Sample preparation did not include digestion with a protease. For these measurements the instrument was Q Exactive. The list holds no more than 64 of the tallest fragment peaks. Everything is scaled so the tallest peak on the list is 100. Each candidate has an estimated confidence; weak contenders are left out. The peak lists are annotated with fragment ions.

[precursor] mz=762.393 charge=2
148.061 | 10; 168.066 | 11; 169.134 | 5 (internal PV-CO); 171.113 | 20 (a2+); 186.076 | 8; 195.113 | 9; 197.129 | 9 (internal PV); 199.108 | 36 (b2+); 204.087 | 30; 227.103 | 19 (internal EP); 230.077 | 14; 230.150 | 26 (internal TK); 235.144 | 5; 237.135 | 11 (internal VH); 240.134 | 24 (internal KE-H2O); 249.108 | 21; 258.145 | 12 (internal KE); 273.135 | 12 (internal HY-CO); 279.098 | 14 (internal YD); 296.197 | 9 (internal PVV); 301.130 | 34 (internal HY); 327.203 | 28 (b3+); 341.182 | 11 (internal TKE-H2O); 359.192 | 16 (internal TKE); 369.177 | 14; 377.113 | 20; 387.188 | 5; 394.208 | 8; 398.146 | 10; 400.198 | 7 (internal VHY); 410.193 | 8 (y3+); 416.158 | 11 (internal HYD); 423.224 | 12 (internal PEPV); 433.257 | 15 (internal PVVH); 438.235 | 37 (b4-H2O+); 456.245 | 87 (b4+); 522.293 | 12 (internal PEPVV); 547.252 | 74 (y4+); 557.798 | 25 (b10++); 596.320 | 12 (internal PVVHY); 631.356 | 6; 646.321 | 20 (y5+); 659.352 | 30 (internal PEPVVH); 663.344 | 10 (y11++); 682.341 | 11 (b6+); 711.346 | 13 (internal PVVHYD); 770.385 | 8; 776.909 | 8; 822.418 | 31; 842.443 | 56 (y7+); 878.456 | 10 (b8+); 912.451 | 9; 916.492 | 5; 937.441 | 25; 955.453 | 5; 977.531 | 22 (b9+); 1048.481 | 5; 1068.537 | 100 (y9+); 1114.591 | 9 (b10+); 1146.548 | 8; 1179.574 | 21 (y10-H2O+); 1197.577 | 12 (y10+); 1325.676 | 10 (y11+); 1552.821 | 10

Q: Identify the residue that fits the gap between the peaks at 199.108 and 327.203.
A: A gap of 128.095 fits lysine (K), residue mass 128.095.

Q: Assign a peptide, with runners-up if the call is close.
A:
- PTKEPEPVVHYDI: very high

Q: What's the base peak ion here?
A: The peak at m/z 1068.537 comes from y9+, that is, the last 9 residues (PEPVVHYDI), charge 1+.

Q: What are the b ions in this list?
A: b2, b3, b4, b6, b8, b9 and b10.

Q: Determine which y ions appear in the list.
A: y3, y4, y5, y7, y9, y10 and y11.

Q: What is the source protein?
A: NADH dehydrogenase [ubiquinone] 1 beta subcomplex subunit 8, mitochondrial (Ndufb8, Q9D6J5, Mus musculus), residues 174 to 186.